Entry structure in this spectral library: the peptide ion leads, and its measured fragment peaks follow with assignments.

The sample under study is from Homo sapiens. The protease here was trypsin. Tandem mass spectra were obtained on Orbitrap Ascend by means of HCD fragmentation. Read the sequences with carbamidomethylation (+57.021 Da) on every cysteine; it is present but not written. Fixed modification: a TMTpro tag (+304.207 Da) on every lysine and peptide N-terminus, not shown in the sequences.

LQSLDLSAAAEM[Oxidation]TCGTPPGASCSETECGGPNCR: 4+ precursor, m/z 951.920
155.082  7 [int(PG)];
159.077  5 [int(SA)];
175.119  11 [y1];
226.119  7 [int(PGA)];
252.134  8 [int(PPG)];
262.086  6 [int(TC)];
277.086  6 [int(EM[Oxidation])];
295.177  8;
298.140  9 [int(SLD-H2O)];
301.097  6 [int(TCG-H2O)];
316.151  6 [int(SLD)];
319.107  9 [int(TCG)];
323.172  16 [int(PPGA)];
335.150  8 [y2];
348.123  5 [int(AEM[Oxidation])];
360.123  5;
392.193  6;
410.204  12 [int(PPGAS)];
418.299  17 [b1];
422.249  5;
431.254  12;
487.796  9;
522.307  27;
531.312  10;
546.246  24 [y4];
546.357  23 [b2];
557.825  28;
602.349  15;
603.267  22 [y5];
615.379  7 [b3-H2O];
633.389  23 [b3];
637.867  6;
660.289  40 [y6];
746.473  23 [b4];
768.301  5;
786.310  8;
820.319  53 [y7];
861.500  73 [b5];
869.346  6;
869.832  15 [y16²⁺];
909.353  11 [y17-H2O²⁺];
909.852  14 [y17-NH3²⁺];
918.359  79 [y17²⁺];
918.860  100 [y17²⁺+i];
949.361  24 [y8];
974.584  28 [b6];
1016.400  7;
1043.607  9 [b7-H2O];
1050.409  33 [y9];
1061.616  20 [b7];
1114.643  14 [b8-H2O];
1132.654  25 [b8];
1179.453  12 [y10];
1203.692  35 [b9];
1266.483  21 [y11];
1274.728  22 [b10];
1403.771  15 [b11];
1426.514  9 [y12];
1513.548  16 [y13];
1641.605  6 [y15];
1642.606  7 [y15+i];
1738.659  15 [y16];
1818.706  5;
1835.710  15 [y17]
Reliability: almost certain, 99%